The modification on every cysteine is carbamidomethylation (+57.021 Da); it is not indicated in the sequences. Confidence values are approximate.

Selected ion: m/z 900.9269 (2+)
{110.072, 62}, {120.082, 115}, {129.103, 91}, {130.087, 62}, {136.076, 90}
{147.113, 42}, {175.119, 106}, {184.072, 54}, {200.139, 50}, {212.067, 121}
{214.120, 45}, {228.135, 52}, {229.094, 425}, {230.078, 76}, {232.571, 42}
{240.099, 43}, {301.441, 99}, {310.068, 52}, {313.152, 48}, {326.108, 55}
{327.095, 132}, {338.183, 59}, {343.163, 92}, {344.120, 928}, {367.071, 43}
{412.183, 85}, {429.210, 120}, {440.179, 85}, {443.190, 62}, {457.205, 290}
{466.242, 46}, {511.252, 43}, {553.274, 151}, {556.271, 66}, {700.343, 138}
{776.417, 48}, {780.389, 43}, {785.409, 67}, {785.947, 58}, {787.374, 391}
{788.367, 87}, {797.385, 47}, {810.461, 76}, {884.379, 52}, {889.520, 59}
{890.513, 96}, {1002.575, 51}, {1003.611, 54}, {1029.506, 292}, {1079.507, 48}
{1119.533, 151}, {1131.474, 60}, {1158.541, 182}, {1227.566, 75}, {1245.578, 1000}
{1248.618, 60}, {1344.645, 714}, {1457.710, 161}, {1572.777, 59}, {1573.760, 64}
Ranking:
1. NNDIVTEDISFSQYR, 0.95
PTMs: none | Molecular formula: C77H117N21O29 | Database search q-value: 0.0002 | Protein: Major histocompatibility complex class II DAA (mhc2daa, A0AC58GBF5) | Protein positions: 141-155 | Protein's organism: Danio rerio | Neutral mass: 1799.839 Da | Stretches of unproven order: T6-I9
Ion assignments: 120.082 -> immonium F, 136.076 -> immonium Y, 175.119 -> y1, 212.067 -> b2-NH3, 229.094 -> b2, 230.078 -> internal-ND, 326.108 -> b3-H2O, 327.095 -> b3-NH3, 338.183 -> y2, 343.163 -> internal-NDI, 344.120 -> b3, 429.210 -> a4, 440.179 -> b4-NH3, 457.205 -> b4, 466.242 -> y3, 553.274 -> y4, 556.271 -> b5, 700.343 -> y5, 787.374 -> y6, 1227.566 -> y10-H2O, 1245.578 -> y10, 1344.645 -> y11

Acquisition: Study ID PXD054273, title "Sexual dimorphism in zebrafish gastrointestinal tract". The analysed material came from Danio rerio. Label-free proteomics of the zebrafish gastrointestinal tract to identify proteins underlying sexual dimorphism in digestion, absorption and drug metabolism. GI tract homogenized in 1% SDS with sonication; proteins run ~2 cm into 12% SDS-PAGE, in-gel reduction, alkylation and trypsin digestion; peptides extracted with formic acid/acetonitrile; label-free LC-MS/MS on Q Exactive HF. Sample conditions: material: gastrointestinal tract. Protein digestion was performed with trypsin. The mass spectrometer used was Q Exactive HF, with HCD as the fragmentation method.